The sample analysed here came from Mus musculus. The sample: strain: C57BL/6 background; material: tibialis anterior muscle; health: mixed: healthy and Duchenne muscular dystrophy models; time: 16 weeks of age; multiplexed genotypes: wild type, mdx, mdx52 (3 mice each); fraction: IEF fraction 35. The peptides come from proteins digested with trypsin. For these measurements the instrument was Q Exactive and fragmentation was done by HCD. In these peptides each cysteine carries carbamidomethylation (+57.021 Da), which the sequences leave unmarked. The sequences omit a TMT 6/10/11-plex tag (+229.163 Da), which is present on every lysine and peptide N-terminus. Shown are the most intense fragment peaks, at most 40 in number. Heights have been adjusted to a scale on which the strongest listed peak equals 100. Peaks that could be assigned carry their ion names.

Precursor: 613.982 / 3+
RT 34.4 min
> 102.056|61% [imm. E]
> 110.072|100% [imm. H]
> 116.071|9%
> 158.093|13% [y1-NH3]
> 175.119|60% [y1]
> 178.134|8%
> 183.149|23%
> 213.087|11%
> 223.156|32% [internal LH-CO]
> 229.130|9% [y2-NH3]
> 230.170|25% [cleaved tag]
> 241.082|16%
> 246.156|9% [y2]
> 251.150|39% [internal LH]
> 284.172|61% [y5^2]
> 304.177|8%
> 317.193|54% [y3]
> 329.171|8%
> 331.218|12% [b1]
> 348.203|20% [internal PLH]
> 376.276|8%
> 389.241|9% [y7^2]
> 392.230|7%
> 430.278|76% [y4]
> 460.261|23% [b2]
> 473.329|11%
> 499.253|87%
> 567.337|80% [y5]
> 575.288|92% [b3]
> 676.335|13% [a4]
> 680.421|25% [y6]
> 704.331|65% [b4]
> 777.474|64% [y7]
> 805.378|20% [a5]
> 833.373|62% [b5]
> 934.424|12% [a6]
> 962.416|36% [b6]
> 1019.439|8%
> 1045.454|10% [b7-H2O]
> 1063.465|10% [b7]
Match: TEDEEETPLHIAAR 99%
Chemical formula: C75[13C]4H127N20[15N]O29
Calculated monoisotopic mass: 1838.9213 Da
Intensity explained: 84%
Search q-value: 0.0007
From protein: Ankyrin repeat and SOCS box protein 10 (Asb10, Q91ZT7)
Position in protein: 211-224
Protein's organism: Mus musculus
Measured neutral mass: 1838.924 Da